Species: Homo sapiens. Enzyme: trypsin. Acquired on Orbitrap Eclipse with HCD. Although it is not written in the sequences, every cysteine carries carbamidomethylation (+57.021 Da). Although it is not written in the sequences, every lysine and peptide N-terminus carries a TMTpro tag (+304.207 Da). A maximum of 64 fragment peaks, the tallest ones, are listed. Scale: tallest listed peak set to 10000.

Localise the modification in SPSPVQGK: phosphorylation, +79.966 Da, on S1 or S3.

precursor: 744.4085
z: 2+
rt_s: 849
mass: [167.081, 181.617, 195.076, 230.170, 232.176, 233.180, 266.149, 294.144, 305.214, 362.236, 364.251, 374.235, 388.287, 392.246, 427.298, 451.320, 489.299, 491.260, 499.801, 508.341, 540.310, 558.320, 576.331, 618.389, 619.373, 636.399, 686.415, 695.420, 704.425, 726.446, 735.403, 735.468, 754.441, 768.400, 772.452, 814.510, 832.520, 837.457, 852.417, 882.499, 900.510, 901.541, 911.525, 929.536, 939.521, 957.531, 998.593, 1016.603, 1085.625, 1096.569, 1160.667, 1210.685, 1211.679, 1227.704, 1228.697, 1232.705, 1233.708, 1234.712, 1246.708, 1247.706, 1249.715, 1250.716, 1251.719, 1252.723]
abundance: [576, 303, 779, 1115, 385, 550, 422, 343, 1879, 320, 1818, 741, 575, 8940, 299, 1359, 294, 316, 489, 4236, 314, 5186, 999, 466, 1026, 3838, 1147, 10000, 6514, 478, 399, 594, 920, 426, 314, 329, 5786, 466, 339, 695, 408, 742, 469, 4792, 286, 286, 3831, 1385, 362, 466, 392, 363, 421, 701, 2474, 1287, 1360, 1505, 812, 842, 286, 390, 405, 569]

Judged by b1 at 392.246, b2 at 489.299 and y7 at 1096.569, the fit is to S3 and not to S1. Modified at S3: SPS(ph)PVQGK.

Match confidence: 99%
Labelled peaks: p-H3PO4 2+ 695.42; b1 392.25; y5 832.52; b3-H3PO4 558.32; y2 508.34; y3 636.40; y7-H3PO4 998.59; intact tag 305.21; a1 364.25; y1 451.32; y3-NH3 619.37; b5-H3PO4 754.44; y6-H3PO4 901.54; b6-H3PO4 882.50; y4 735.47; y7-H3PO4 2+ 499.80; y3-H2O 618.39; y7 1096.57; p-H2O 2+ 735.40; b5 852.42; y6-H2O 2+ 491.26; b2 489.30; b7-H3PO4 939.52